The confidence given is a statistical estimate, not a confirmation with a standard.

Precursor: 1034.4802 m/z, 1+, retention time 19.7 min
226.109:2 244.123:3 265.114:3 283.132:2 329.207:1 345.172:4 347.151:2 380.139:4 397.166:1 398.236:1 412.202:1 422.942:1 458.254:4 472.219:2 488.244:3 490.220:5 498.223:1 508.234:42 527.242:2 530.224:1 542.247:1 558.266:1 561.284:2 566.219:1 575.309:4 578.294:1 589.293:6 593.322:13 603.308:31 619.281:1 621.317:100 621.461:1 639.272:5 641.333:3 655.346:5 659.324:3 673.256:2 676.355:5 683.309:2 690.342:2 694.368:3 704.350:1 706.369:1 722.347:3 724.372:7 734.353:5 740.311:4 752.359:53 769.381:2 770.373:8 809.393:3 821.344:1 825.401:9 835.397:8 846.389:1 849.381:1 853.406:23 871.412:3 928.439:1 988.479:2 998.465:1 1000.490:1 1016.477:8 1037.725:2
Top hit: YTDKIMTY
Confidence: very high
PTMs: none | Elemental formula: C47H71N9O15S | Monoisotopic mass: 1033.4790 Da | Cleavages seen: 7 of 7 | Protein: Cytosolic purine 5'-nucleotidase (NT5C2, P49902) | Location: 255-262 | Neutral mass: 1033.473 Da | Stretches of unproven order: none
Interpreted peaks: 621.317 -> b5, 752.359 -> b6, 508.234 -> b4, 603.308 -> b5-H2O, 853.406 -> b7, 593.322 -> a5, 825.401 -> a7, 1016.477 -> parent-H2O, 835.397 -> b7-H2O, 770.373 -> y6, 724.372 -> a6, 734.353 -> b6-H2O, 655.346 -> y5, 490.220 -> b4-H2O, 458.254 -> internal TDKI, 380.139 -> b3, 345.172 -> internal TDK, 244.123 -> internal DK, 265.114 -> b2, 488.244 -> internal DKIM, 871.412 -> y7, 527.242 -> y4, 283.132 -> y2

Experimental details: Organism: Homo sapiens. Was there a digestion step? No, the peptides were measured without protease treatment. Recorded on Bruker Daltonics timsTOF series.